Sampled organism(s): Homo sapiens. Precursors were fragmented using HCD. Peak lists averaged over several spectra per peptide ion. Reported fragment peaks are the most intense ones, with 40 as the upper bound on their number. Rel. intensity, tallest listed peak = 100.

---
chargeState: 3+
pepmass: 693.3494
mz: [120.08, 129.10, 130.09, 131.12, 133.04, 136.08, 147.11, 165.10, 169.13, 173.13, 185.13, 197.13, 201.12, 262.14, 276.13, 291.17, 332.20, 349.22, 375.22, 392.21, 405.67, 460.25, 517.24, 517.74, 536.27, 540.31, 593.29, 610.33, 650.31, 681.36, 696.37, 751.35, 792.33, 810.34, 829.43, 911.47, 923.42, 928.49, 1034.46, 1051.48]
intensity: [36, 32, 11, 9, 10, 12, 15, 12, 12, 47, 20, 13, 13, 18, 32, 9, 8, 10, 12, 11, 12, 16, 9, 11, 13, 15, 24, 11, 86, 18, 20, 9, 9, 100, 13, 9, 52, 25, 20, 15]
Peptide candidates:
1) IAFQPVGTGGVQLC(+57.02)GGGSTGSK [0.99]
Mods: carbamidomethylation on C14; Formula: C88H144N26O30S; Matched intensity: 75%; Cleavages seen: 13 of 21; Protein's organism: Homo sapiens; Order not fixed by the main ion series: I1-A2, P5-G10, G17-S18, G20-S21
Matched peaks: y_1+ at 147.11; y_3+ at 291.17; y_4+ at 392.21; y_6+ at 536.27; y_7+ at 593.29; y_8+ at 650.31; y_9+ at 810.34; y_9++ at 405.67; y_10+ at 923.42; y_11+ at 1051.48; b_2+ at 185.13; b_3+ at 332.20; b_4+ at 460.25; b_10+ at 928.49; y_1-H2O+ at 129.10; y_1-NH3+ at 130.09; y_9-H2O+ at 792.33; y_11-NH3+ at 1034.46; y_11-H2O++ at 517.24; b_7-NH3+ at 696.37; internal PV-CO at 169.13; internal PV at 197.13; internal FQ at 276.13; immonium F at 120.08; immonium C(cam) at 133.04; y_11-H2O++ isotope at 517.74